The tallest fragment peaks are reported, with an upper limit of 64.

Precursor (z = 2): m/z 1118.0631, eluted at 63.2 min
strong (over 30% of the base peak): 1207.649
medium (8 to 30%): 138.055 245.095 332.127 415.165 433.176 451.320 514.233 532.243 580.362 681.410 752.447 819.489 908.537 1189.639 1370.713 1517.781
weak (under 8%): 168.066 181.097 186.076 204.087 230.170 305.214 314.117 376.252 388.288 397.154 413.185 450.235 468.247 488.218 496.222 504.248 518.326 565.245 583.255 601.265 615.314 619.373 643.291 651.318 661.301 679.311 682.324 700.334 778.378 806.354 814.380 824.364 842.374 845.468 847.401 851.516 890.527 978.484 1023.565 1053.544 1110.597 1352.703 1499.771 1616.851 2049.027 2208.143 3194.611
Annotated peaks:
y1: 451.320
y2: 580.362
y3: 681.410
y4: 752.447
y5: 851.516
y6: 908.537
y7: 1023.565
y8: 1110.597
y9: 1207.649
y10: 1370.713
y11: 1517.781
y12: 1616.851
y16: 2049.027
y6-H2O: 890.527
y9-H2O: 1189.639
y10-H2O: 1352.703
y11-H2O: 1499.771
b4-H2O: 413.185
b6-H2O: 601.265
b7-H2O: 700.334
b8-H2O: 847.401
int. PM(ox): 245.095
int. PM(ox)S-H2O: 314.117
int. PM(ox)S: 332.127
int. PM(ox)ST: 433.176
int. PM(ox)STV: 532.243
int. PM(ox)STVF: 679.311
intact tag: 305.214
Possible sequences:
1. SVPM(ox)STVFYPSDGVATEK(tmtpro): moderate
2. SVPM(ox)TSVFYPSDGVATEK(tmtpro): very weak
3. SVP(ox)MSTVFYPSDGVATEK(tmtpro): very weak
Source protein: Transketolase (Tkt, P50137); Species: Rattus norvegicus

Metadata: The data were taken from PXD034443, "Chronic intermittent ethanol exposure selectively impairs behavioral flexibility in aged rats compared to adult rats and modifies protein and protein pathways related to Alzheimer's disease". The sample was sourced from Rattus norvegicus. Recorded for this sample: material: hippocampus; time: young adult (8 weeks old at start); tmt mix: ethanol gavage and water gavage rats; fraction: 16. Proteolysis was carried out with trypsin. What were the spectra measured on? Q Exactive HF.